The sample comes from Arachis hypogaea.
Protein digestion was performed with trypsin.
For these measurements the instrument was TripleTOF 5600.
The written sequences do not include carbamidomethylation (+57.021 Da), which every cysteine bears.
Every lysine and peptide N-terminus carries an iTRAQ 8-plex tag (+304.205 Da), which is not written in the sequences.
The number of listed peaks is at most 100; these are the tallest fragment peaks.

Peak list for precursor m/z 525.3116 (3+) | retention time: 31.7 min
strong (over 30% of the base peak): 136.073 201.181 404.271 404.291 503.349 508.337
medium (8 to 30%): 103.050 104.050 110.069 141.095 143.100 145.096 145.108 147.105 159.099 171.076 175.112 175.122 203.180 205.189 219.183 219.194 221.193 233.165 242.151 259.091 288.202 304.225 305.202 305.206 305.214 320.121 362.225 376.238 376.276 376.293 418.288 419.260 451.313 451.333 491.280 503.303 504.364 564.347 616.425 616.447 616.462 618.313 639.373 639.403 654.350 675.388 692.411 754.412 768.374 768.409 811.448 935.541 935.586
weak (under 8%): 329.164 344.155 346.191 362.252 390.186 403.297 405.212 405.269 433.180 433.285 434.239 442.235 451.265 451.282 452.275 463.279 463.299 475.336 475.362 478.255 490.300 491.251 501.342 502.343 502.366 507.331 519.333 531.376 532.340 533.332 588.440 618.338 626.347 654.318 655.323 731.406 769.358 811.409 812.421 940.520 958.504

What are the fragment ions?
104.050 [M immonium], 376.293 [a1], 404.271 [b1], 451.313 [y1], 475.362 [a2], 503.349 [b2], 508.337 [y2], 588.440 [a3], 616.425 [b3], 639.373 [y3], 754.412 [y4], 811.409 [y5], 935.541 [b6], 958.504 [y6]

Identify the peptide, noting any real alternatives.
1. VVIFGDMGK: very high, 99%

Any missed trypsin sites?
The peptide contains none.

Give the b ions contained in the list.
b1, b2, b3 and b6.